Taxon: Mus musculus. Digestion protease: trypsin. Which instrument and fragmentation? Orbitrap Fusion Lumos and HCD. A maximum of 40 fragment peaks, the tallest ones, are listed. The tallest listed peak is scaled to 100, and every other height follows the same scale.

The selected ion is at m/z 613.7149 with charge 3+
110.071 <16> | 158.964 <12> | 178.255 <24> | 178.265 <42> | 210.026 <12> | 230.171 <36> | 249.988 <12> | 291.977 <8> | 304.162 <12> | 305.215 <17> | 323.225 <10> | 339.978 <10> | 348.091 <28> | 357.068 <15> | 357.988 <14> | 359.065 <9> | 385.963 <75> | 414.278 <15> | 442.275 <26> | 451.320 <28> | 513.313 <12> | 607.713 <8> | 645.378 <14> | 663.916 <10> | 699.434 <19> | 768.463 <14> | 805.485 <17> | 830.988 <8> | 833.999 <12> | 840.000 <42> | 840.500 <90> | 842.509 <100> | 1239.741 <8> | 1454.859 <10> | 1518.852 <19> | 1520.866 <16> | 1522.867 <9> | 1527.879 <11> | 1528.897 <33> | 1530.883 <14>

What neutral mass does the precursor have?
It comes to 1838.123 Da, via (m/z − 1.00728) × 3.

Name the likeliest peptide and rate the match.
(tmtpro)-HATENK(tmtpro)VK(tmtpro)
Match confidence: 0.95

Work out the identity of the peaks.
451.320 [y(1)], 442.275 [b(1)], 699.434 [y(7)²⁺], 305.215 [whole tag], 110.071 [imm. H], 414.278 [a(1)], 645.378 [b(6)²⁺], 513.313 [b(2)], 663.916 [y(6)²⁺], 607.713 [parent-H2O³⁺]

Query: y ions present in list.
y1, y6 and y7.

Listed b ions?
b1, b2 and b6.

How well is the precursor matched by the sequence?
The calculated m/z equals 613.7138; accordingly, the error equals +1.8 ppm.

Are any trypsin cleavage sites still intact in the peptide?
1, C-terminal to K6.